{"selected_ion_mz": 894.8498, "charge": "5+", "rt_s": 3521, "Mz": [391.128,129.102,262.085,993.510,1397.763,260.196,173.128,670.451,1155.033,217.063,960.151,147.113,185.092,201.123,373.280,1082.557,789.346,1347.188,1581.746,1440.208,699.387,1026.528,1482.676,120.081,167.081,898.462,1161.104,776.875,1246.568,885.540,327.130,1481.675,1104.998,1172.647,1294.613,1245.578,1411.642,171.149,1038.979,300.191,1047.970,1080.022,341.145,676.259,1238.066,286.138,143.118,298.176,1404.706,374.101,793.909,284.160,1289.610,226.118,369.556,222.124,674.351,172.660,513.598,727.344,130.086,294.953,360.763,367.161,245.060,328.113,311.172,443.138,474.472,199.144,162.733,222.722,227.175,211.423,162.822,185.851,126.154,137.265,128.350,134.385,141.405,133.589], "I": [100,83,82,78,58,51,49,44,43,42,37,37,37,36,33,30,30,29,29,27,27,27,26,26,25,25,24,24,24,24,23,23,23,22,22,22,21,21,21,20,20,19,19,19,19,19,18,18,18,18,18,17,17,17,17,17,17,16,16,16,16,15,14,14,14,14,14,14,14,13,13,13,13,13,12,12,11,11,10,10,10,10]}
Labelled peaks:
120.081  imm(F)
129.102  y1-H2O+
130.086  y1-NH3+
147.113  y1+
245.060  b2-NH3+
260.196  y2+
262.085  b2+
286.138  int. LDG
298.176  int. PSL
300.191  int. TVV
327.130  b3-CH4SO+
341.145  int. PQD
373.280  y3+
374.101  b3-NH3+
391.128  b3+
670.451  y6+
676.259  b6+
699.387  y13++
789.346  b7+
885.540  y8+
960.151  y26+++
1172.647  y11+
1397.763  y13+
Likeliest peptide: M(+15.99)NELDGIKQFTTVVADSGDIESIRHYHPQDATTNPSLLLK, good
Modified residues: oxidation on M1
Chemical formula: C194H309N53O66S
Theoretical neutral mass: 4469.2173 Da
Precursor error: -1.0 ppm
Backbone bonds with an ion: 12 of 39
Protein: Transaldolase A (talA, P0A869)
Protein positions: 1-40
Protein's organism: Escherichia coli
Precursor neutral mass: 4469.213 Da
Residues the ladder does not order: M1-N2, L4-G6, K8-V14, A15-H27, P28-Q29, D30-T32, T33-N34, P35-L37

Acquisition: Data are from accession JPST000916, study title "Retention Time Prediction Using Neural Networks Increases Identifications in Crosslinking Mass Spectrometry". The sample was obtained from Escherichia coli. The study develops a neural network (xiRT) to predict chromatographic retention times of crosslinked peptides and uses them to rescore crosslink identifications. Data come from a DSS-crosslinked E. coli lysate separated by SEC, SCX, hSAX and reversed-phase chromatography, and from a crosslinked Fanconi anaemia monoubiquitin ligase complex separated by SCX and reversed phase. Digestion enzyme: trypsin. Spectra from Q Exactive.